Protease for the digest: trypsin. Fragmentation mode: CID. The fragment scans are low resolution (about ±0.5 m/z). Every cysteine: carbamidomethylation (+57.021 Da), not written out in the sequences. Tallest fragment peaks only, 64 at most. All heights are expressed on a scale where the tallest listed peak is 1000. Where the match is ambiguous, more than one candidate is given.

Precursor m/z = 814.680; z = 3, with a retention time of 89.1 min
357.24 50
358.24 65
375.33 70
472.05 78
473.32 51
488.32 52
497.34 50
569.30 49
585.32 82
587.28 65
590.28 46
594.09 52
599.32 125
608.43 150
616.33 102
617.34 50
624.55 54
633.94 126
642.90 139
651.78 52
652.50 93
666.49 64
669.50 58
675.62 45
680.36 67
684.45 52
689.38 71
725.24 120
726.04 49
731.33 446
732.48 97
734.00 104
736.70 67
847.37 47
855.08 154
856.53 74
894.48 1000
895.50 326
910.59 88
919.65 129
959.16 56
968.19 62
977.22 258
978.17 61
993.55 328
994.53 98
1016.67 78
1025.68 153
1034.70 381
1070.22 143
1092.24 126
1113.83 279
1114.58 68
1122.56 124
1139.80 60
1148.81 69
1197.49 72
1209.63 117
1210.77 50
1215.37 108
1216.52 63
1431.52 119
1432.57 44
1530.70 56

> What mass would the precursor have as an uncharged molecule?
Applying (m/z − 1.00728) × 3 yields 2441.018 Da.

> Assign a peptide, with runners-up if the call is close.
1. ESSADDEGHM[Oxidation]GTSEVYDQIDLK 99%

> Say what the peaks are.
488.32,y4
497.34,y8++
587.28,b6-H2O
599.32,y5-NH3
608.43,b12-H2O++
616.33,y5
684.45,y12++
725.24,b14++
731.33,y6
732.48,y6 isotope
847.37,b16-H2O++
855.08,y15++
856.53,b16++
894.48,y7
895.50,y7 isotope
910.59,y16-H2O++
919.65,y16++
977.22,y17++
993.55,y8
994.53,y8 isotope
1025.68,y18-H2O++ or b19-H2O++
1034.70,y18++ or b19++
1070.22,y19++
1092.24,b20++
1113.83,y20++
1122.56,y9
1209.63,y10
1210.77,y10 isotope
1215.37,b12-H2O
1216.52,b12-H2O isotope
1431.52,b14-H2O
1432.57,b14-H2O isotope

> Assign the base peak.
The ion y7 gives the peak at m/z 894.48; it corresponds to the last 7 residues (YDQIDLK), charge 1+.